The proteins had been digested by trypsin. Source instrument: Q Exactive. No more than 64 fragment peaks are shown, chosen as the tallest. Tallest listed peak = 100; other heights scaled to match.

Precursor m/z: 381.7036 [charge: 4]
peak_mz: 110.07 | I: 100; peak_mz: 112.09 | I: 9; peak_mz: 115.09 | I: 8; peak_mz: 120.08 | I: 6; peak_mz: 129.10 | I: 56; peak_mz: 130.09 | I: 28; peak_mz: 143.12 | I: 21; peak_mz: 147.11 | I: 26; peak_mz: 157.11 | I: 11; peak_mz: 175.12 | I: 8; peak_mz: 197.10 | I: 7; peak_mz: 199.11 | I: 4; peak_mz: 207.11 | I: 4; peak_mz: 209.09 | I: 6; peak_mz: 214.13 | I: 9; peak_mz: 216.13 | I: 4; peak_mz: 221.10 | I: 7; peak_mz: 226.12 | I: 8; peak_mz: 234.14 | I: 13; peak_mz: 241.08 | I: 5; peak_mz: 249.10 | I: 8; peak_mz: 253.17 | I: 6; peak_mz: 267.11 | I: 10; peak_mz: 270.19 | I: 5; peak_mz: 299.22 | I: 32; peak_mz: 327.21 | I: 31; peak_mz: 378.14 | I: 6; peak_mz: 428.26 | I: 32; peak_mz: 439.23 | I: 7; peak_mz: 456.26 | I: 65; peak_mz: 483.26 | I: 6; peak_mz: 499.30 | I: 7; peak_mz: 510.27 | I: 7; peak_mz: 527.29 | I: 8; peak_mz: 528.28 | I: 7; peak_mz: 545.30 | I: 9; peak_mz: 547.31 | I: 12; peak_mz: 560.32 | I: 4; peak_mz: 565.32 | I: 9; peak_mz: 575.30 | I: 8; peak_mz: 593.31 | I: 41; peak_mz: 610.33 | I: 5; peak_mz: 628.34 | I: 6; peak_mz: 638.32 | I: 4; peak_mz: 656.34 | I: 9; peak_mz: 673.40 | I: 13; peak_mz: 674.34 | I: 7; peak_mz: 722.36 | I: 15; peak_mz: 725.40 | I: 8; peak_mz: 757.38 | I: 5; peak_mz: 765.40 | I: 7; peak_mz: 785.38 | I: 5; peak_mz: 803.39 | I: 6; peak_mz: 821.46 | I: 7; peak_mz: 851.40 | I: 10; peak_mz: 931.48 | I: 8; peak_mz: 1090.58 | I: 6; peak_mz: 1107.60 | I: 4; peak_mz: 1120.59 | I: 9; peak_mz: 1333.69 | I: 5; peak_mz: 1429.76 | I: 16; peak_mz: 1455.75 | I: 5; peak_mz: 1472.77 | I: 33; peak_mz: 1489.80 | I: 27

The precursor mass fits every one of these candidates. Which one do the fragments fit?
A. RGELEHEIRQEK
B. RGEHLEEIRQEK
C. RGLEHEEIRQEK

Answer: C
Matching b and y ions: 8 for A, 9 for B and 11 for C.

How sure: high, 99%
Labelled peaks:
110.07  H immonium
112.09  R-NH3 immonium
129.10  y1-H2O
130.09  y1-NH3
147.11  y1
197.10  b2-NH3
214.13  b2
249.10  EH-H2O internal
267.11  EH internal
270.19  IR internal
299.22  a3
327.21  b3
428.26  a4
439.23  b4-NH3
456.26  b4
527.29  EIRQ internal
528.28  EEIR internal
560.32  y4
565.32  a5
575.30  b5-H2O
593.31  b5
673.40  y5
722.36  b6
851.40  b7
931.48  y7
1120.59  b9